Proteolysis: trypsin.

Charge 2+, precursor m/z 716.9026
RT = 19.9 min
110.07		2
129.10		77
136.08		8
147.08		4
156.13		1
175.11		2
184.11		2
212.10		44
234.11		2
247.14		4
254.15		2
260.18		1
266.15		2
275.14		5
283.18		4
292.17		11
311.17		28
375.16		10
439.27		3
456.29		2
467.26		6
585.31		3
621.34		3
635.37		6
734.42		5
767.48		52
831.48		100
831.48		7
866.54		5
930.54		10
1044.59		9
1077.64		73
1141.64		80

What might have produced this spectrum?
YKPNVPIVM[Oxidation]VTR 0.99

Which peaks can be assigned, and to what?
imm(Y) 136.08 | internal PN-CO 184.11 | internal PN 212.10 | b2-NH3 275.14 | b2 292.17 | internal PNV 311.17 | internal KPNV 439.27 | b5-NH3 585.31 | y5 621.34 | y11^2+ 635.37 | y6 734.42 | y7-CH4SO 767.48 | y7 831.48 | y8-CH4SO 866.54 | y8 930.54 | y9 1044.59 | y10-CH4SO 1077.64 | y10 1141.64

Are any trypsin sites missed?
The peptide contains none.